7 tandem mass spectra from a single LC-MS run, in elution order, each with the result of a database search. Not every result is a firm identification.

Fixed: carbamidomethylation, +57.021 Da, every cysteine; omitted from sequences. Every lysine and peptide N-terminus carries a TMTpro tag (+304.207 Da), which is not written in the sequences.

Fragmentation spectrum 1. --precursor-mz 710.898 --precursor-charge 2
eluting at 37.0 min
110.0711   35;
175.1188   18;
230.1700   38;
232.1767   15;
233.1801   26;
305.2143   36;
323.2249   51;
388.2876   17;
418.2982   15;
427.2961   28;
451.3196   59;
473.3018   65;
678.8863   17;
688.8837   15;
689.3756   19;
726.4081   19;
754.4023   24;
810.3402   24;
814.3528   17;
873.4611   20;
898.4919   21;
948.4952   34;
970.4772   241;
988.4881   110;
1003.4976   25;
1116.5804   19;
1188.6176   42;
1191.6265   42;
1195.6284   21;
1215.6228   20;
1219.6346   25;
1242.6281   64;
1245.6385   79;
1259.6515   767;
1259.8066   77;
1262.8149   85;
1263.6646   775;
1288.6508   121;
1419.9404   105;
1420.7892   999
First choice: IGQETDK with a sodium ion in place of a proton (+21.982 Da) (unlocalised) (0.30)
Peaks accounted for: [(305.2143, "intact tag"), (418.2982, "b1"), (451.3196, "y1"), (726.4081, "a4"), (754.4023, "b4"), (970.4772, "b6"), (1003.4976, "y6"), (1420.7892, "parent")]

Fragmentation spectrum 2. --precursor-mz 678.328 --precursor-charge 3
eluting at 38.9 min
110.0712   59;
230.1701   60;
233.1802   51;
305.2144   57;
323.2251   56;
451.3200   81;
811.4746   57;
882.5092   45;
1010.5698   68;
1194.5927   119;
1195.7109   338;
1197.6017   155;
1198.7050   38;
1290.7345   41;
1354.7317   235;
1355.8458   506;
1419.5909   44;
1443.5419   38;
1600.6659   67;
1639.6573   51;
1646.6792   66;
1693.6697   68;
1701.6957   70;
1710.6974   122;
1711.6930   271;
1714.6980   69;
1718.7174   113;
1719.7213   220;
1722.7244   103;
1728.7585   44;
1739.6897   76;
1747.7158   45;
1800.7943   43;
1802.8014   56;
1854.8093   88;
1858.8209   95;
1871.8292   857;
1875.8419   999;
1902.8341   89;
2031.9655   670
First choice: CTSCGNVAENYK with a sodium ion in place of a proton (+21.982 Da) (unlocalised) (0.35)
Peaks accounted for: [(305.2144, "intact tag"), (451.3200, "y1"), (1419.5909, "b10")]

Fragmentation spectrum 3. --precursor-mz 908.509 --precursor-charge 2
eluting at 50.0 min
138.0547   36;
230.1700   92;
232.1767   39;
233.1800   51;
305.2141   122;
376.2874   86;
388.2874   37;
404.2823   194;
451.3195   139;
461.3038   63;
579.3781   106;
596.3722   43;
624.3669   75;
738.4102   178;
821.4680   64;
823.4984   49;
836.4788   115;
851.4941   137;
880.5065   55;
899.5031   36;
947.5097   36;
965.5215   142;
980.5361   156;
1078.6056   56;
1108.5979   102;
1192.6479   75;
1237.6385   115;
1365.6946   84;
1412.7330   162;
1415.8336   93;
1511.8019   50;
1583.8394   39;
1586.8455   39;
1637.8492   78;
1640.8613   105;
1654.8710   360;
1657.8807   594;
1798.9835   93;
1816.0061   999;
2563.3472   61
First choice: VGYNIEQEQK (0.99)
Peaks accounted for: [(305.2141, "intact tag"), (376.2874, "a1"), (404.2823, "b1"), (451.3195, "y1"), (461.3038, "b2"), (579.3781, "y2"), (596.3722, "a3"), (624.3669, "b3"), (738.4102, "b4"), (823.4984, "a5"), (836.4788, "y4"), (851.4941, "b5"), (899.5031, "parent-18(2+)"), (947.5097, "y5-18"), (965.5215, "y5"), (980.5361, "b6"), (1078.6056, "y6"), (1108.5979, "b7"), (1192.6479, "y7"), (1237.6385, "b8"), (1365.6946, "b9"), (1412.7330, "y9"), (1816.0061, "parent")]

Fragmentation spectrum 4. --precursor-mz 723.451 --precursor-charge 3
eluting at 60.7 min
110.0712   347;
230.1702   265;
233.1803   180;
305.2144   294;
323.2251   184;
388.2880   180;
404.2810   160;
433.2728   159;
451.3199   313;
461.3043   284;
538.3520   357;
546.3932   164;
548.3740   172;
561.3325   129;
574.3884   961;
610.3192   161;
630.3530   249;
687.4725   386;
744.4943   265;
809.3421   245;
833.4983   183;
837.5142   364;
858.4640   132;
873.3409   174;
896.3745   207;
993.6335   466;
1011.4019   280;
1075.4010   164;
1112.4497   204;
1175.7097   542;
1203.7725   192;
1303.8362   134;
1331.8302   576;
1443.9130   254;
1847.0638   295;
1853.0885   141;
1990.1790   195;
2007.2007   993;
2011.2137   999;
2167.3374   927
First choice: QQKPLQLWSK (0.99)
Peaks accounted for: [(305.2144, "intact tag"), (433.2728, "b1"), (451.3199, "y1"), (538.3520, "y2"), (561.3325, "b2"), (837.5142, "y4"), (993.6335, "b3"), (1175.7097, "y7"), (1203.7725, "b5"), (1303.8362, "a6"), (1331.8302, "b6")]

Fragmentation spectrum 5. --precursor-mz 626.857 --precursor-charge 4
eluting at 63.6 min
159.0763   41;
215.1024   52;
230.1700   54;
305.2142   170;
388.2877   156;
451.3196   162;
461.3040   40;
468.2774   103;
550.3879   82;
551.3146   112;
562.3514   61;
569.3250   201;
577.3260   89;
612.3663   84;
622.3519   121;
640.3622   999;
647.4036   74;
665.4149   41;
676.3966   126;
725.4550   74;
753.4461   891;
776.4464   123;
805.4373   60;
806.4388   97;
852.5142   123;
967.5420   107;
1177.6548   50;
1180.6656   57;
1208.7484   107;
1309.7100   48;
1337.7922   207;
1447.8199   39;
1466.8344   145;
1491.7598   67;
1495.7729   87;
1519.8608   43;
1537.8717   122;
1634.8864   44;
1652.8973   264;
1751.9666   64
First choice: YTALVDAEEKE(-18.01)DVK (0.50) or YTALVDAEEKED(-18.01)VK (0.30)
Peaks accounted for for the first candidate: [(215.1024, "int VD"), (305.2142, "intact tag"), (451.3196, "y1"), (468.2774, "b1"), (550.3879, "y2"), (551.3146, "b2-18"), (562.3514, "int EK"), (569.3250, "b2"), (612.3663, "a3"), (622.3519, "y11(3+)"), (640.3622, "b3"), (647.4036, "y3-18"), (665.4149, "y3"), (725.4550, "a4"), (753.4461, "b4"), (776.4464, "y4"), (852.5142, "b5"), (967.5420, "b6"), (1208.7484, "y5"), (1337.7922, "y6"), (1466.8344, "y7"), (1519.8608, "y8-18"), (1537.8717, "y8"), (1634.8864, "y9-18"), (1652.8973, "y9"), (1751.9666, "y10")]

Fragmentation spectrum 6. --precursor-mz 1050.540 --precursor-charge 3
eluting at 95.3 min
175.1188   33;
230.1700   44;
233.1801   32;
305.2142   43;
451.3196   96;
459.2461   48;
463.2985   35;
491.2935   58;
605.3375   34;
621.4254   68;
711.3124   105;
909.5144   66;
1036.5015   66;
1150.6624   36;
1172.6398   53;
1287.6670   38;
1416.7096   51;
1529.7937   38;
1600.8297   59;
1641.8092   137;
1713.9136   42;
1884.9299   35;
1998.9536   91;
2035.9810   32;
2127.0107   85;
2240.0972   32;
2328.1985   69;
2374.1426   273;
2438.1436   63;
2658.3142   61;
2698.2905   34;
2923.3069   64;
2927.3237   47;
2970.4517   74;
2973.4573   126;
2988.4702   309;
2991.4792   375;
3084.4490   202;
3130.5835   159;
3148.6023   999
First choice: WNTDNTLGTEIAIEDQICQGLK with a sodium ion in place of a proton (+21.982 Da); the site is not settled (0.90)
Peaks accounted for: [(305.2142, "intact tag"), (451.3196, "y1"), (463.2985, "a1"), (491.2935, "b1"), (605.3375, "b2"), (621.4254, "y3"), (909.5144, "y5"), (1036.5015, "b6"), (1150.6624, "y7"), (1416.7096, "y9"), (1529.7937, "y10"), (1600.8297, "y11"), (1713.9136, "y12"), (1884.9299, "b14")]

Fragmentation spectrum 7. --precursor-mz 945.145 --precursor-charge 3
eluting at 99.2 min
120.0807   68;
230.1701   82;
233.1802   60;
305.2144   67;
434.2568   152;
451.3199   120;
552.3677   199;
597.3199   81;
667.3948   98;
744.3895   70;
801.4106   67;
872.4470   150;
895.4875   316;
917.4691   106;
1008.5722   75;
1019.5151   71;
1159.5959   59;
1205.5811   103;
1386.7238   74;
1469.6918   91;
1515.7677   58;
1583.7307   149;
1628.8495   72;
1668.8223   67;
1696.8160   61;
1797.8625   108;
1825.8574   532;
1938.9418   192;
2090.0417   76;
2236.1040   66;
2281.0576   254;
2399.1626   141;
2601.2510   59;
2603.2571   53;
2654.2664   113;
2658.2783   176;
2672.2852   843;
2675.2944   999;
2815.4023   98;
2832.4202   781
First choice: EYFGAFGEIENIELPMDTK and a sodium ion in place of a proton (+21.982 Da), position not fixed by the fragments (0.90)
Peaks accounted for: [(120.0807, "Imm-F"), (305.2144, "intact tag"), (434.2568, "b1"), (451.3199, "y1"), (552.3677, "y2"), (597.3199, "b2"), (667.3948, "y3"), (744.3895, "b3"), (801.4106, "b4"), (872.4470, "b5"), (895.4875, "y5"), (1008.5722, "y6"), (1019.5151, "b6"), (1159.5959, "y7"), (1205.5811, "b8"), (1386.7238, "y9"), (1515.7677, "y10"), (1628.8495, "y11"), (1797.8625, "a13"), (1825.8574, "b13"), (1938.9418, "b14"), (2090.0417, "y16")]

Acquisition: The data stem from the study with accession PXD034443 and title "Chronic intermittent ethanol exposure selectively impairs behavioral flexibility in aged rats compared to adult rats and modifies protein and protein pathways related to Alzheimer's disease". Sample: Rattus norvegicus. Experimental condition: material: hippocampus; time: aged (70 weeks old at start); tmt mix: ethanol gavage and water gavage rats; fraction: 23. Enzymatic digestion was performed using trypsin. These spectra were measured on Q Exactive HF.